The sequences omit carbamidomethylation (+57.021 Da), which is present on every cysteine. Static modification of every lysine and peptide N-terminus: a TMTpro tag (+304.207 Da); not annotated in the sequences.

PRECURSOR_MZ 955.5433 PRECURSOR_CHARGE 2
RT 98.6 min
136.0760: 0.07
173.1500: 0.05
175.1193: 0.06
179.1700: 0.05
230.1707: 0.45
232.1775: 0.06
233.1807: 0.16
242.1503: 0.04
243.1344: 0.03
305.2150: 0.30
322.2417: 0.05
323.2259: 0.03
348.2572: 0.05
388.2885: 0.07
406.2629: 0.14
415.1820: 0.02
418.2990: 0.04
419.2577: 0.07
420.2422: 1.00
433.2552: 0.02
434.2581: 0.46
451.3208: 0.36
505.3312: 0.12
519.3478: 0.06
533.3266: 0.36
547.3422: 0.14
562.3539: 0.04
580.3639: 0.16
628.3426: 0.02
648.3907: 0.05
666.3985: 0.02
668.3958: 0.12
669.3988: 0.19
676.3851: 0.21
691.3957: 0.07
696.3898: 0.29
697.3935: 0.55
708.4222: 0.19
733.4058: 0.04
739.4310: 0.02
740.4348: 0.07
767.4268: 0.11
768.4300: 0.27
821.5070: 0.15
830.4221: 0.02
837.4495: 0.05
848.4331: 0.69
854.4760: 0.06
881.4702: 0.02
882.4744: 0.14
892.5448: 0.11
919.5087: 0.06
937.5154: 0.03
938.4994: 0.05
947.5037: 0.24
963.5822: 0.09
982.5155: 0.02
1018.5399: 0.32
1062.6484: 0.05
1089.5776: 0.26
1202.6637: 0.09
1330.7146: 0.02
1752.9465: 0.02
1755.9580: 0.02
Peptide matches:
- ELEGDVAALQEK (prob. 0.99)
PTMs: only the fixed ones
Monoisotopic mass: 1909.0654 Da
Precursor error: +3.5 ppm
Explained intensity: 48%
Cleavages seen: 11 of 11
Protein: Myosin phosphatase Rho interacting protein (Mprip, A0A0G2JUR5)
Position in protein: 2091-2102
Neutral mass: 1909.072 Da
Fragment assignments: y1 451.3208, y2 580.3639, y3 708.4222, y4 821.5070, y5 892.5448, y6 963.5822, y7 1062.6484, b1 434.2581, b2 547.3422, b3 676.3851, b4 733.4058, b5 848.4331, b6 947.5037, b7 1018.5399, b8 1089.5776, b9 1202.6637, b10 1330.7146, y2-H2O 562.3539, y3-NH3 691.3957, b5-H2O 830.4221, a1 406.2629, a2 519.3478, a3 648.3907, a6 919.5087, int(LQ) 242.1503, int(LE) 243.1344, int(LEGD) 415.1820, whole tag 305.2150

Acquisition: The sample was obtained from Rattus norvegicus. Sample conditions: material: whole brain. Peptides were generated by digestion with trypsin. Run on Orbitrap Fusion, fragmented with HCD.